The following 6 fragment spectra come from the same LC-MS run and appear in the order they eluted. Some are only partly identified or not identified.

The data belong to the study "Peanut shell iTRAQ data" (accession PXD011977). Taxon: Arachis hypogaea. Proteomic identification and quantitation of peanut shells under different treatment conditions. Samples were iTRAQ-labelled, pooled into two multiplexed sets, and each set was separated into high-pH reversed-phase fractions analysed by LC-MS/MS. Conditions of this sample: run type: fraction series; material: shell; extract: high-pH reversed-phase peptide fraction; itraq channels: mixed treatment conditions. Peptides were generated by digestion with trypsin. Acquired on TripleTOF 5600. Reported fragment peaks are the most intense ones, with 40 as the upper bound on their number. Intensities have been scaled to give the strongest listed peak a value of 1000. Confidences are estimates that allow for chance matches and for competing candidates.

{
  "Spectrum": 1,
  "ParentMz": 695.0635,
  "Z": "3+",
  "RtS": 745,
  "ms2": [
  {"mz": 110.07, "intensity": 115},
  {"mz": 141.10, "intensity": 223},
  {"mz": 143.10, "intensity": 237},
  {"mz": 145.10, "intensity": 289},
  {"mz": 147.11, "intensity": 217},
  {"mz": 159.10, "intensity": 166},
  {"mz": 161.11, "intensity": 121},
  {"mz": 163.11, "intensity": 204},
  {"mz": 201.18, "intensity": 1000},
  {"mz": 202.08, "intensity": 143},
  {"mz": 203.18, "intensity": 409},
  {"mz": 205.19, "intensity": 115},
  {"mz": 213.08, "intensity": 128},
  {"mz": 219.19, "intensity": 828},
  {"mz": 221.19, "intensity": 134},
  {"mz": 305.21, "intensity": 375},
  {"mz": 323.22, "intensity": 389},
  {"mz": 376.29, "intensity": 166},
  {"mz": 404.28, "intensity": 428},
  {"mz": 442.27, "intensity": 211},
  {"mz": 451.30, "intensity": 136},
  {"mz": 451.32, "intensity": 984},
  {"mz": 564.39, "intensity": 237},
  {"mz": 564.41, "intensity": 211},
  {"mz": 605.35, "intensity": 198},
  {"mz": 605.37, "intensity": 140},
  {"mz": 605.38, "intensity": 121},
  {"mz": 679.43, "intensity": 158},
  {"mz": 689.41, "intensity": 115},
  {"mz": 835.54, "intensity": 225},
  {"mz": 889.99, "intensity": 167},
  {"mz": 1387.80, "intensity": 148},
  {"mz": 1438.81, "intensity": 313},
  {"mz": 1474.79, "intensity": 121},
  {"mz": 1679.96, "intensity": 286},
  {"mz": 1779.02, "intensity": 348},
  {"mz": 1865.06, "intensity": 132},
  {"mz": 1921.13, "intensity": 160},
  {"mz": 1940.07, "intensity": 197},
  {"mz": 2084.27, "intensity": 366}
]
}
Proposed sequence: [+304.2054]-VSNVSLGATDRDIK[+304.2054], 0.85
Modifications: an iTRAQ 8-plex tag on the N-terminus and an iTRAQ 8-plex tag on K14
Explained intensity: 23%
Cleavages seen: 6 of 13
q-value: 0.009
Measured neutral mass: 2082.169 Da
Assigned peaks:
* 376.29 = a1
* 404.28 = b1
* 451.32 = y1
* 564.41 = y2
* 605.37 = b3
* 679.43 = y3
* 689.41 = precursor-NH3^3+
* 835.54 = y4

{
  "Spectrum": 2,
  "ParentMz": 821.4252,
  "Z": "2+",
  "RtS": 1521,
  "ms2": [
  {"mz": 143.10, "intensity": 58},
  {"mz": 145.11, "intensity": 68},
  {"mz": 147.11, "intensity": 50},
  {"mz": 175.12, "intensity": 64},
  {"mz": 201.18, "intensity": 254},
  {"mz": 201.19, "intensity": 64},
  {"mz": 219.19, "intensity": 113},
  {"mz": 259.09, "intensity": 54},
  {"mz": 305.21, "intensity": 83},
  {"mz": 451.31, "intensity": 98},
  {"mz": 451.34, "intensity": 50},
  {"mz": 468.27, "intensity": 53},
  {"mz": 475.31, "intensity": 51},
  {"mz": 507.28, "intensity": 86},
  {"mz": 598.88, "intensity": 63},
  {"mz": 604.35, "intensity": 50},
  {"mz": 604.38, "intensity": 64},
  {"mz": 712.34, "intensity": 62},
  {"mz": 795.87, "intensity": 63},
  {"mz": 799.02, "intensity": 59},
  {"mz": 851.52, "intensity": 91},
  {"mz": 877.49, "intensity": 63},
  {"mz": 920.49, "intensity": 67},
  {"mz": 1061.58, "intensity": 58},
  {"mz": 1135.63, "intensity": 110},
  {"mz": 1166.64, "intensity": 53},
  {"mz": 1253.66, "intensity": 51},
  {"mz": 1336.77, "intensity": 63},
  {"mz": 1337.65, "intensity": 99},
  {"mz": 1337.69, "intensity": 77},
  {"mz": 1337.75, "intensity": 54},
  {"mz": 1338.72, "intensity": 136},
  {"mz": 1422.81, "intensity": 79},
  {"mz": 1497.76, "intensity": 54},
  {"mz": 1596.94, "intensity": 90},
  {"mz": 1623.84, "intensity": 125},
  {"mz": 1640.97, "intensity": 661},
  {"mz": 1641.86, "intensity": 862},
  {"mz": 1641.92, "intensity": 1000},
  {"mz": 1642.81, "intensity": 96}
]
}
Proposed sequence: [+304.2054]-SDNGEILYGLTR, 0.40
Measured neutral mass: 1640.836 Da
Assigned peaks:
* 175.12 = y1
* 507.28 = b2

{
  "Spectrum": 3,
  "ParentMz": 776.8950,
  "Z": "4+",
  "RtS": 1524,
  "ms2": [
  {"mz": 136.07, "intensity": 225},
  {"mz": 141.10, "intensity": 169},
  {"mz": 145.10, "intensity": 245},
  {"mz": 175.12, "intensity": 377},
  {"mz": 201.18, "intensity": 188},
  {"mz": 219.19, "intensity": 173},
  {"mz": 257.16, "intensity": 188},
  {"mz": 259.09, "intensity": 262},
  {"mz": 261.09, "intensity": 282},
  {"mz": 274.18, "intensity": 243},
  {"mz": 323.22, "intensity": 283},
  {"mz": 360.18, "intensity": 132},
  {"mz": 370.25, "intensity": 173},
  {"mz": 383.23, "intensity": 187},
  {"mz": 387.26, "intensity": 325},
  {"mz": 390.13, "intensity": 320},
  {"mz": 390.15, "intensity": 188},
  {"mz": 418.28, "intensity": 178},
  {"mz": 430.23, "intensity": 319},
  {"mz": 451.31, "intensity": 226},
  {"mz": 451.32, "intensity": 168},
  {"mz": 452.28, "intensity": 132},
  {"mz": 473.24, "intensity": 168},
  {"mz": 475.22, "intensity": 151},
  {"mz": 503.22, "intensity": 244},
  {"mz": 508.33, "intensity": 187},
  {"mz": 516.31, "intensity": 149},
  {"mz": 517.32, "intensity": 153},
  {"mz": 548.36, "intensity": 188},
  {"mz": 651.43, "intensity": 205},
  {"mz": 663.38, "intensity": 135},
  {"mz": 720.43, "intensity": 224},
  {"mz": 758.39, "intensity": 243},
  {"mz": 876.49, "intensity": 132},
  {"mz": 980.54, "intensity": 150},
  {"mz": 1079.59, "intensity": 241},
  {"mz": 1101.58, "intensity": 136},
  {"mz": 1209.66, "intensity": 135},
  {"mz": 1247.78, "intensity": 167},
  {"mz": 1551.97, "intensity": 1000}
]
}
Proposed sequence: not identified
Measured neutral mass: 3103.551 Da

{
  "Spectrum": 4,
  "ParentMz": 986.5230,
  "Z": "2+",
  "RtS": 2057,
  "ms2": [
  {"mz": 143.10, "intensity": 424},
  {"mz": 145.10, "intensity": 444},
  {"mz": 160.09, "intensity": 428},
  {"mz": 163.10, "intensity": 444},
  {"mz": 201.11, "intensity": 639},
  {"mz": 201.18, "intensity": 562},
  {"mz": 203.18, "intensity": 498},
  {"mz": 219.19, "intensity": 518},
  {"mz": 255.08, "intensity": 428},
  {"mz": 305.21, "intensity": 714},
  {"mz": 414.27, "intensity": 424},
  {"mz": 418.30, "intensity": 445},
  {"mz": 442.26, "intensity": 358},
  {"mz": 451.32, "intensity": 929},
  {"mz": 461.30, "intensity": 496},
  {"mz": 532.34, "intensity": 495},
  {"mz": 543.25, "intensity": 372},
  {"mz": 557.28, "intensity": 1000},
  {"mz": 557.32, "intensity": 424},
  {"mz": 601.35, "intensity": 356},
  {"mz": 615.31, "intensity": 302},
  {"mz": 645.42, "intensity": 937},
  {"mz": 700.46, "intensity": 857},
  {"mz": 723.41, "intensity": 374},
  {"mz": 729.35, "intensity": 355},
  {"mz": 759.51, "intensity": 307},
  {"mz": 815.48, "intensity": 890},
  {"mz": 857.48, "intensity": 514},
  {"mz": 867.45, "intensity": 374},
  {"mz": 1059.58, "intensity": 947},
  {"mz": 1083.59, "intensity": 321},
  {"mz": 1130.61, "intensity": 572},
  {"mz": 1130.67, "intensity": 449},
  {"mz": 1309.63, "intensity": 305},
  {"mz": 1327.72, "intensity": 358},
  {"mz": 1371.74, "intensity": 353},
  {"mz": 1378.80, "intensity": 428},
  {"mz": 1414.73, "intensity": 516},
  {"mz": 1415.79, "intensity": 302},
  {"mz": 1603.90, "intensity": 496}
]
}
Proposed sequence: no reliable match
Measured neutral mass: 1971.031 Da

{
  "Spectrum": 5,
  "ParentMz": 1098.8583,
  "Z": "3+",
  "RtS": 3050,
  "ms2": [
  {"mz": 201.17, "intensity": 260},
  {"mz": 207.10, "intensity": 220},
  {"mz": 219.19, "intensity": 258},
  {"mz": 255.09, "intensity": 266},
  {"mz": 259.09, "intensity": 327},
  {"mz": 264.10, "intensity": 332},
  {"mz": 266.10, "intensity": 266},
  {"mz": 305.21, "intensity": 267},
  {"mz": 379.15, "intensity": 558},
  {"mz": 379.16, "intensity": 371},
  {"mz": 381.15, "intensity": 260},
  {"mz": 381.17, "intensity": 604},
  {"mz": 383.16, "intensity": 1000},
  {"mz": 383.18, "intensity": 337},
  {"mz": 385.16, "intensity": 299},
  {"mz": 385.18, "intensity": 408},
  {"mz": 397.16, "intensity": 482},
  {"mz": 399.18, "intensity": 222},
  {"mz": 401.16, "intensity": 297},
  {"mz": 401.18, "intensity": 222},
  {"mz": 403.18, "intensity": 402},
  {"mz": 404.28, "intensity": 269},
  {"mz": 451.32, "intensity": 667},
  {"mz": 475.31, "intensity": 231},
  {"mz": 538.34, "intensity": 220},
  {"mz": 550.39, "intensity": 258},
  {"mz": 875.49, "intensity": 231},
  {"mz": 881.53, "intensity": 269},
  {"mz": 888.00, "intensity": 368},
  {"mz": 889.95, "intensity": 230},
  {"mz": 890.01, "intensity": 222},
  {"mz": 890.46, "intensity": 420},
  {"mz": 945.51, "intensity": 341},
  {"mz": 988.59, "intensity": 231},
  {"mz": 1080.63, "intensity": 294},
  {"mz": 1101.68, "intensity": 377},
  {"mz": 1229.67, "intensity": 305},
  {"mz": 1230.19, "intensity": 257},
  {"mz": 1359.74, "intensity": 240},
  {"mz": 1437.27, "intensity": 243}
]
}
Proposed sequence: not identified
Measured neutral mass: 3293.553 Da

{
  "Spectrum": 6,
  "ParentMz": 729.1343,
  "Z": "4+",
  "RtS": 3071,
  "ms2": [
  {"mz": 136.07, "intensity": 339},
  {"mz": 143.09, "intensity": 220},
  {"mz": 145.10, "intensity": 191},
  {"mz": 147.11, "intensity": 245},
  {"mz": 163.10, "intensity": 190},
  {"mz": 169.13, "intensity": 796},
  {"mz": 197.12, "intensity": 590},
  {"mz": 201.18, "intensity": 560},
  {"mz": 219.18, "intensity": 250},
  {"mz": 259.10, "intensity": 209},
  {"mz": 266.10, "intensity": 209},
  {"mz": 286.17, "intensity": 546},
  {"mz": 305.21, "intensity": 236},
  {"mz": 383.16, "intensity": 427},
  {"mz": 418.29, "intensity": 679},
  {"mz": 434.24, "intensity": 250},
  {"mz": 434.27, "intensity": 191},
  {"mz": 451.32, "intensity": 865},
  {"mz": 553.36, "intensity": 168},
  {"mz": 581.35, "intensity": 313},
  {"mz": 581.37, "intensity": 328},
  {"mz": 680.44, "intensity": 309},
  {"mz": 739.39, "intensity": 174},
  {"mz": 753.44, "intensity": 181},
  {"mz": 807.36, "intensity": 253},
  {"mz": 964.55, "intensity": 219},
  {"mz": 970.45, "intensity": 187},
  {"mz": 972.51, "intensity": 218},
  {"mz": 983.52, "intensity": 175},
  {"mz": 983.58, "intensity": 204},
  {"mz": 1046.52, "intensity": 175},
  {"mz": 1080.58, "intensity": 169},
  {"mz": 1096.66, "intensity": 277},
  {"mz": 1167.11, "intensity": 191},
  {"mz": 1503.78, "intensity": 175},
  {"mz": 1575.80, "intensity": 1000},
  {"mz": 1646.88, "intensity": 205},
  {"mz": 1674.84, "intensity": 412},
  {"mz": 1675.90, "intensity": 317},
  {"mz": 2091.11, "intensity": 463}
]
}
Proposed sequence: [+304.2054]-EEEDYIRPPAAVLSSEIEVPVPVA, 0.60
Measured neutral mass: 2912.508 Da
Assigned peaks:
* 286.17 = y3
* 305.21 = intact tag
* 581.37 = y6
* 807.36 = b4
* 972.51 = b15-H2O^2+
* 1167.11 = b18^2+
* 1575.80 = b11
* 1674.84 = b12